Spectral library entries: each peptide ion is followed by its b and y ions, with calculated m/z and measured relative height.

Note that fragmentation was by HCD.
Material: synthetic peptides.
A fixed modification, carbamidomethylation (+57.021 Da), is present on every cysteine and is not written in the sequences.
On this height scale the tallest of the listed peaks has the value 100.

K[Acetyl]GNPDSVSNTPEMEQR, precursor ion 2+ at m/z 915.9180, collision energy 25
mz: 175.119, int: 7 <y1>
mz: 228.134, int: 18 <b2>
mz: 303.178, int: 12 <y2>
mz: 342.177, int: 70 <b3>
mz: 432.220, int: 13 <y3>
mz: 439.230, int: 2 <b4>
mz: 554.257, int: 17 <b5>
mz: 563.261, int: 11 <y4>
mz: 641.289, int: 9 <b6>
mz: 692.303, int: 2 <y5>
mz: 740.357, int: 31 <b7>
mz: 745.333, int: 42 <y13²⁺>
mz: 789.356, int: 100 <y6>
mz: 802.354, int: 16 <y14²⁺>
mz: 827.389, int: 7 <b8>
mz: 830.865, int: 1 <y15²⁺>
mz: 890.404, int: 32 <y7>
mz: 941.432, int: 9 <b9>
mz: 1004.447, int: 21 <y8>
mz: 1042.480, int: 25 <b10>
mz: 1091.479, int: 95 <y9>
mz: 1190.547, int: 17 <y10>
mz: 1268.575, int: 4 <b12>
mz: 1277.579, int: 28 <y11>
mz: 1392.606, int: 5 <y12>
mz: 1399.616, int: 4 <b13>
mz: 1489.659, int: 63 <y13>
mz: 1528.658, int: 3 <b14>
mz: 1603.702, int: 2 <y14>
mz: 1656.717, int: 2 <b15>

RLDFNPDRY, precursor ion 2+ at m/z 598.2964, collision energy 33
mz: 182.081, int: 10 <y1>
mz: 270.192, int: 8 <b2>
mz: 323.669, int: 1 <b5²⁺>
mz: 338.182, int: 100 <y2>
mz: 385.219, int: 93 <b3>
mz: 507.759, int: 34 <b8²⁺>
mz: 532.288, int: 17 <b4>
mz: 550.262, int: 17 <y4>
mz: 646.331, int: 70 <b5>
mz: 664.305, int: 8 <y5>
mz: 743.383, int: 3 <b6>
mz: 811.373, int: 60 <y6>
mz: 858.410, int: 73 <b7>
mz: 926.400, int: 16 <y7>
mz: 1039.484, int: 14 <y8>

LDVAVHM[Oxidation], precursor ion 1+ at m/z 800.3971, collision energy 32
mz: 166.053, int: 11 <y1>
mz: 229.118, int: 8 <b2>
mz: 303.112, int: 100 <y2>
mz: 328.187, int: 18 <b3>
mz: 399.224, int: 36 <b4>
mz: 402.181, int: 18 <y3>
mz: 473.218, int: 11 <y4>
mz: 498.292, int: 15 <b5>
mz: 572.286, int: 13 <y5>
mz: 635.351, int: 32 <b6>
mz: 687.313, int: 5 <y6>

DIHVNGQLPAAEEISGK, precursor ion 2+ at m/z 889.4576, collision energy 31
mz: 147.113, int: 4 <y1>
mz: 204.134, int: 11 <y2>
mz: 291.166, int: 27 <y3>
mz: 366.177, int: 100 <b3>
mz: 404.250, int: 11 <y4>
mz: 465.246, int: 20 <b4>
mz: 523.275, int: 4 <b10²⁺>
mz: 533.293, int: 8 <y5>
mz: 558.793, int: 5 <b11²⁺>
mz: 579.289, int: 9 <b5>
mz: 636.310, int: 6 <b6>
mz: 662.336, int: 7 <y6>
mz: 733.373, int: 10 <y7>
mz: 764.369, int: 25 <b7>
mz: 775.402, int: 29 <y15²⁺>
mz: 877.453, int: 33 <b8>
mz: 901.463, int: 66 <y9>
mz: 1014.547, int: 17 <y10>
mz: 1045.542, int: 7 <b10>
mz: 1116.580, int: 5 <b11>
mz: 1142.605, int: 5 <y11>
mz: 1199.627, int: 16 <y12>
mz: 1245.622, int: 7 <b12>
mz: 1313.670, int: 35 <y13>
mz: 1374.665, int: 8 <b13>
mz: 1412.738, int: 15 <y14>
mz: 1487.749, int: 5 <b14>

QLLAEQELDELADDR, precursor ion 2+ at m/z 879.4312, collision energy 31
mz: 175.119, int: 43 <y1>
mz: 242.150, int: 85 <b2>
mz: 290.146, int: 100 <y2>
mz: 355.234, int: 56 <b3>
mz: 405.173, int: 22 <y3>
mz: 426.271, int: 12 <b4>
mz: 476.210, int: 31 <y4>
mz: 589.294, int: 39 <y5>
mz: 718.337, int: 50 <y6>
mz: 833.364, int: 64 <y7>
mz: 946.448, int: 53 <y8>
mz: 1075.490, int: 49 <y9>
mz: 1203.549, int: 69 <y10>
mz: 1332.591, int: 68 <y11>
mz: 1403.629, int: 82 <y12>
mz: 1516.713, int: 62 <y13>

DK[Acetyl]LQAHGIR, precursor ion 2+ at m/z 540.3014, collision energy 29
mz: 175.119, int: 17 <y1>
mz: 286.140, int: 100 <b2>
mz: 288.203, int: 5 <y2>
mz: 341.193, int: 2 <y6²⁺>
mz: 345.224, int: 39 <y3>
mz: 397.735, int: 22 <y7²⁺>
mz: 399.224, int: 34 <b3>
mz: 482.283, int: 43 <y4>
mz: 482.788, int: 38 <y8²⁺>
mz: 527.282, int: 7 <b4>
mz: 553.320, int: 66 <y5>
mz: 598.320, int: 7 <b5>
mz: 681.379, int: 94 <y6>
mz: 735.378, int: 10 <b6>
mz: 792.400, int: 7 <b7>
mz: 794.463, int: 99 <y7>
mz: 905.484, int: 6 <b8>

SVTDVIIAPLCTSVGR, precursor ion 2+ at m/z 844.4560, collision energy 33
mz: 175.119, int: 5 <y1>
mz: 187.108, int: 21 <b2>
mz: 232.140, int: 3 <y2>
mz: 288.155, int: 9 <b3>
mz: 331.209, int: 1 <y3>
mz: 403.182, int: 29 <b4>
mz: 418.241, int: 2 <y4>
mz: 445.232, int: 2 <y8²⁺>
mz: 480.750, int: 1 <y9²⁺>
mz: 502.251, int: 25 <b5>
mz: 519.289, int: 3 <y5>
mz: 615.335, int: 10 <b6>
mz: 679.319, int: 3 <y6>
mz: 728.419, int: 2 <b7>
mz: 792.403, int: 2 <y7>
mz: 799.456, int: 1 <b8>
mz: 889.456, int: 100 <y8>
mz: 960.493, int: 79 <y9>
mz: 1073.577, int: 73 <y10>
mz: 1186.661, int: 50 <y11>
mz: 1285.730, int: 5 <y12>
mz: 1400.757, int: 4 <y13>
mz: 1501.804, int: 2 <y14>

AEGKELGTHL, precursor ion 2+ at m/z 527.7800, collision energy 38
mz: 132.102, int: 4 <y1>
mz: 201.087, int: 43 <b2>
mz: 258.108, int: 5 <b3>
mz: 269.161, int: 100 <y2>
mz: 370.208, int: 18 <y3>
mz: 386.203, int: 5 <b4>
mz: 399.229, int: 9 <y7²⁺>
mz: 427.230, int: 52 <y4>
mz: 427.740, int: 16 <y8²⁺>
mz: 462.233, int: 2 <b9²⁺>
mz: 492.261, int: 14 <y9²⁺>
mz: 515.246, int: 16 <b5>
mz: 540.314, int: 50 <y5>
mz: 628.330, int: 6 <b6>
mz: 669.357, int: 46 <y6>
mz: 685.352, int: 5 <b7>
mz: 786.399, int: 12 <b8>
mz: 797.452, int: 9 <y7>
mz: 854.473, int: 35 <y8>
mz: 983.516, int: 3 <y9>